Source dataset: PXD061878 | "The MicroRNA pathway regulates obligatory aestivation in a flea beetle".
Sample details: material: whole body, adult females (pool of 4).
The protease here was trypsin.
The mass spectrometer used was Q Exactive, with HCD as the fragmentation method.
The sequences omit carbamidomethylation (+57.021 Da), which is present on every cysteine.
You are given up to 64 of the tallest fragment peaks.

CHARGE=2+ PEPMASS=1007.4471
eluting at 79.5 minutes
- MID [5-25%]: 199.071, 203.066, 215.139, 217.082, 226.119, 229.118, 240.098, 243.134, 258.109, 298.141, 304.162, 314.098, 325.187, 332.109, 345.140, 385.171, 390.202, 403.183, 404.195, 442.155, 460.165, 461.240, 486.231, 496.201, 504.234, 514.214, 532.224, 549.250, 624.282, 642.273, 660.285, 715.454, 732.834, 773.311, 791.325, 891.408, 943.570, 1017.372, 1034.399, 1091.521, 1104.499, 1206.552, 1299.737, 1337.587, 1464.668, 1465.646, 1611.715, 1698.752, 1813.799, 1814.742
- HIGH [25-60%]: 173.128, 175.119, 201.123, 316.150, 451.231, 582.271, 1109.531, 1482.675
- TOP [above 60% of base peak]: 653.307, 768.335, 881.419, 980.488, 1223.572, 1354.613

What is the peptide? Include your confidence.
SLDSEQMNEVLDAMFER [0.99]

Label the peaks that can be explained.
173.128 a2+
175.119 y1+
199.071 int(SE-H2O)
201.123 b2+
203.066 int(DS)
217.082 int(SE)
229.118 int(LD)
240.098 int(EQ-H2O)
258.109 int(EQ)
298.141 b3-H2O+
304.162 y2+
314.098 int(DSE-H2O)
316.150 b3+
332.109 int(DSE)
345.140 int(SEQ)
385.171 b4-H2O+
403.183 b4+
451.231 y3+
460.165 int(DSEQ)
504.234 a5+
514.214 b5-H2O+
532.224 b5+
582.271 y4+
642.273 b6-H2O+
653.307 y5+
660.285 b6+
732.834 y12-H2O++
768.335 y6+
773.311 b7-H2O+
791.325 b7+
881.419 y7+
980.488 y8+
1091.521 y9-H2O+
1109.531 y9+
1206.552 y10-NH3+
1223.572 y10+
1337.587 y11-NH3+
1354.613 y11+
1464.668 y12-H2O+
1465.646 y12-NH3+
1482.675 y12+
1611.715 y13+
1698.752 y14+

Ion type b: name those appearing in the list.
b2, b3, b4, b5, b6 and b7.